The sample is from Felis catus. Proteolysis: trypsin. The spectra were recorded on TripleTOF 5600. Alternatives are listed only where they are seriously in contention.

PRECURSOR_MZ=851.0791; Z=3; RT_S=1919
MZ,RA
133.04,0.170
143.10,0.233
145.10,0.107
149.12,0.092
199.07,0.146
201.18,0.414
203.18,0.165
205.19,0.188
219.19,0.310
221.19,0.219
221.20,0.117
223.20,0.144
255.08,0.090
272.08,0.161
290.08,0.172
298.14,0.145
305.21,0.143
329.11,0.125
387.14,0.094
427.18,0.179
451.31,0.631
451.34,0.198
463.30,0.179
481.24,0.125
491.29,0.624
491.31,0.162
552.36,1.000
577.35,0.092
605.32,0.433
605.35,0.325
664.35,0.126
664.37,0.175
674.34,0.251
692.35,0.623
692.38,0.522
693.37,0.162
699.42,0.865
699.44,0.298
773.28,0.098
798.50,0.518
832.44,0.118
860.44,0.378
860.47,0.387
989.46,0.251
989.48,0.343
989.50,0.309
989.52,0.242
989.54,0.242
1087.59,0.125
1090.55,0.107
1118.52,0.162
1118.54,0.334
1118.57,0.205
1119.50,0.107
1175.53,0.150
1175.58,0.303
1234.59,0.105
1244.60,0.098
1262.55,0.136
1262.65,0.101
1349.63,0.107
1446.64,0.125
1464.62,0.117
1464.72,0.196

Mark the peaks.
y1 451.31 | y2 552.36 | y3 699.44 | y4 798.50 | y6 1087.59 | b1 491.29 | b2 605.32 | b3 692.38 | b5 860.47 | b6 989.50 | b7 1118.54 | b8 1175.58 | b10 1349.63 | b3-H2O 674.34 | b9-H2O 1244.60 | b11-H2O 1446.64 | a1 463.30 | a2 577.35 | a3 664.37 | C(+57.02)E internal 290.08 | PAEE internal 427.18 | whole tag 305.21

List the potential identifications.
(+304.21)-WNSPAEEGSSDC(+57.02)EVFTK(+304.21) (99%)

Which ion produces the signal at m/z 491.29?
The ion at m/z 491.29 is b1, corresponding to the first residue (W), charge 1+.

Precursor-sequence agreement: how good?
The error is -0.1 ppm relative to the theoretical m/z of 851.0792.

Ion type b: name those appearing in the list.
b1, b2, b3, b5, b6, b7, b8 and b10.

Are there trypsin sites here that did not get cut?
The peptide contains none.